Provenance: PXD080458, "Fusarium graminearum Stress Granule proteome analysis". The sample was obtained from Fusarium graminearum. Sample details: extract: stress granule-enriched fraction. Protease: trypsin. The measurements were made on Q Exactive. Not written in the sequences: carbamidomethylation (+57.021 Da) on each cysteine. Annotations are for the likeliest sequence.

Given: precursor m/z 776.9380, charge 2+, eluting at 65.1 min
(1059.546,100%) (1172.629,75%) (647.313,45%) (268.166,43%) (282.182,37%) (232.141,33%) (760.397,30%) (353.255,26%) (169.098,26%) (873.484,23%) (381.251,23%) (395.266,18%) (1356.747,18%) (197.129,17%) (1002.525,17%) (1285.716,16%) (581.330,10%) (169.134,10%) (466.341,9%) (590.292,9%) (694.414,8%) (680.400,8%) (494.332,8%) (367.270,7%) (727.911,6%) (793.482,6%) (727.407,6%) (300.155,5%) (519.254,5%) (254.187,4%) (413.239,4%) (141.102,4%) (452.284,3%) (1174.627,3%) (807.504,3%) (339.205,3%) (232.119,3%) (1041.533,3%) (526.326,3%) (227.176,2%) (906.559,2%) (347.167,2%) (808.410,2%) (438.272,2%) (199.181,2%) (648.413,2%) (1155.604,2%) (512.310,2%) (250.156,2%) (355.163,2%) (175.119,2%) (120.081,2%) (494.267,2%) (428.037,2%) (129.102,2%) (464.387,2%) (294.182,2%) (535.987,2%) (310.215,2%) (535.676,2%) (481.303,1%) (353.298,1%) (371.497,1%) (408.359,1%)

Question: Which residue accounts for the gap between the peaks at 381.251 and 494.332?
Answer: Observed difference: 113.081. Matching residue: leucine or isoleucine (L/I). Residue mass: 113.084.

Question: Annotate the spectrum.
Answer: 175.119 [y1], 232.141 [y2], 347.167 [y3], 519.254 [y5], 590.292 [y6], 647.313 [y7], 760.397 [y8], 873.484 [y9], 1002.525 [y10], 1059.546 [y11], 1172.629 [y12], 1285.716 [y13], 1356.747 [y14], 727.407 [y15(2+)], 197.129 [b2], 268.166 [b3], 381.251 [b4], 494.332 [b5], 680.400 [b7], 793.482 [b8], 1041.533 [y11-H2O], 1155.604 [y12-NH3], 250.156 [b3-H2O], 169.134 [a2], 353.255 [a4], 466.341 [a5], 141.102 [internal-PA-CO], 169.098 [internal-PA], 199.181 [internal-IL-CO], 227.176 [internal-IL], 282.182 [internal-PAI], 300.155 [internal-LGE], 395.266 [internal-PAIL], 413.239 [internal-ILGE], 452.284 [internal-PAILG], 581.330 [internal-PAILGE], 727.911 [y15(2+) iso1]

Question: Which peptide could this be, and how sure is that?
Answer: VPAILGELIGATADGR
Confidence: confident
Next best: none in contention

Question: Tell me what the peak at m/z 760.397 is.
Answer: The peak at m/z 760.397 is y8: the last 8 residues (IGATADGR), charge 1+.

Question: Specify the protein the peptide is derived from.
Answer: Dehydrogenase FUB6 (FUG_LOCUS211466, A0A2H3GU77, Gibberella zeae), residues 298 to 313.

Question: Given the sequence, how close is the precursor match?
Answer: The calculated m/z is 776.9383, so the error is -0.4 ppm.

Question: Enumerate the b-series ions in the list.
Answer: b2, b3, b4, b5, b7 and b8.